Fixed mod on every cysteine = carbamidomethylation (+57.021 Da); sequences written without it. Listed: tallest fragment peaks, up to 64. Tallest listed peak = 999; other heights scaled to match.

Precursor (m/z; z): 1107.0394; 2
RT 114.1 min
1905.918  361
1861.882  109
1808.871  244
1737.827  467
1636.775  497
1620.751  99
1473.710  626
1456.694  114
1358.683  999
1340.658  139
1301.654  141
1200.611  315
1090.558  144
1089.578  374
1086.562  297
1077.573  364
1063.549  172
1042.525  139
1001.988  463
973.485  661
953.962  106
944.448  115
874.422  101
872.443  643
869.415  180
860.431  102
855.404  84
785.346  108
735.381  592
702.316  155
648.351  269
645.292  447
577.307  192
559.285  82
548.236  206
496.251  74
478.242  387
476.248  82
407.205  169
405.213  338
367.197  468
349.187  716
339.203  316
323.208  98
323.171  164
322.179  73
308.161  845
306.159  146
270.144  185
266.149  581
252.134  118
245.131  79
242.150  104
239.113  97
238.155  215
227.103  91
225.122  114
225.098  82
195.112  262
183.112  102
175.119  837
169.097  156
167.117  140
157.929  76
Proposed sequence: (pyro)-QVPPATYDGTNITHSAVATMR (confidence 99%)
Monoisotopic mass: 2212.0583 Da
Matched intensity: 78%
Cleavages seen: 19 of 20
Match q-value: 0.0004
Protein: Uncharacterized protein (CHLRE_08g372350v5, A8JEU9)
Protein's organism: Chlamydomonas reinhardtii
Measured neutral mass: 2212.064 Da
Residues the ladder does not order: Q1-V2
Labelled peaks: {"int. PP-CO": 167.117, "int. PA": 169.097, "y1": 175.119, "a2": 183.112, "int. PP": 195.112, "int. HS": 225.098, "int. TH": 239.113, "int. AVA": 242.150, "int. PAT-H2O": 252.134, "int. PPA": 266.149, "int. PAT": 270.144, "y2": 306.159, "b3": 308.161, "int. PPAT": 367.197, "b4": 405.213, "y3": 407.205, "b5": 476.248, "y4": 478.242, "int. PATYD": 548.236, "b6-H2O": 559.285, "b6": 577.307, "int. PPATYD": 645.292, "y6": 648.351, "y7": 735.381, "b8": 855.404, "y16^2": 869.415, "y8": 872.443, "y18-H2O^2": 944.448, "y9": 973.485, "y19^2": 1001.988, "y20-H2O^2": 1042.525, "y10": 1086.562, "y11": 1200.611, "y12": 1301.654, "y13-H2O": 1340.658, "y13": 1358.683, "y14-NH3": 1456.694, "y14": 1473.710, "b16": 1636.775, "y16": 1737.827, "y17": 1808.871, "y18": 1905.918}

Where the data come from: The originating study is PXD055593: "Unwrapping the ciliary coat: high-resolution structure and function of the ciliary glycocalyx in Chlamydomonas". Sample origin: Chlamydomonas reinhardtii. Conditions of this sample: strain: M32; genotype: wild type; material: isolated cilia. The enzyme used for digestion was trypsin. Which instrument and fragmentation? Q Exactive HF and HCD.